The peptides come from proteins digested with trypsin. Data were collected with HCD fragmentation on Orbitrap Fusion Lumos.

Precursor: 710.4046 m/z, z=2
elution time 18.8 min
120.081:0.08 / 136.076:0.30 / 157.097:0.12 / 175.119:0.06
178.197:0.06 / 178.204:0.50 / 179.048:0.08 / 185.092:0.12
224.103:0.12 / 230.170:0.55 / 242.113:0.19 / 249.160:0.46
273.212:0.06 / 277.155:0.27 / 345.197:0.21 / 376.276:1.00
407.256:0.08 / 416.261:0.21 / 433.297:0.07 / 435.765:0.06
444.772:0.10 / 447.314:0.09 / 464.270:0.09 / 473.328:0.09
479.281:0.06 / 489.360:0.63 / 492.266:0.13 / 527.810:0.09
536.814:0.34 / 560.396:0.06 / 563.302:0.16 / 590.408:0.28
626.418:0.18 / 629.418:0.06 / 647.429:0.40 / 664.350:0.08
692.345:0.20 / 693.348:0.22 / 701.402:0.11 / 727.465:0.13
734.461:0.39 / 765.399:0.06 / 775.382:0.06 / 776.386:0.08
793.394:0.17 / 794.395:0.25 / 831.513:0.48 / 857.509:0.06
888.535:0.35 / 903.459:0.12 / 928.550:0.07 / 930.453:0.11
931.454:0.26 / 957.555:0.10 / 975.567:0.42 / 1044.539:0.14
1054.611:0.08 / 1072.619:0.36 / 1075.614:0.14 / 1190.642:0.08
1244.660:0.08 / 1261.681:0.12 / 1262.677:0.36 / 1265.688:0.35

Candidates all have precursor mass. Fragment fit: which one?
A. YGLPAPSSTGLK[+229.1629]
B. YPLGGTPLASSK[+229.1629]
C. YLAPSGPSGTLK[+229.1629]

YLAPSGPSGTLK[+229.1629], labeled C. Matched fragment ions of the b and y series: 6 for A, 5 for B and 15 for C.

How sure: 0.99
Peak assignments:
136.076  Imm-Y
157.097  internal-PS-CO
185.092  internal-PS
224.103  internal-PSG-H2O
230.170  tag ion
242.113  internal-PSG
249.160  a2
277.155  b2
376.276  y1
407.256  y6-H2O++
416.261  y6++
435.765  y7-H2O++
444.772  y7++
479.281  y8-H2O++
489.360  y2
527.810  y9-H2O++
536.814  y9++
590.408  y3
629.418  y4-H2O
647.429  y4
701.402  precursor-H2O++
734.461  y5
831.513  y6
888.535  y7
903.459  a10
931.454  b10
957.555  y8-H2O
975.567  y8
1044.539  b11
1054.611  y9-H2O
1072.619  y9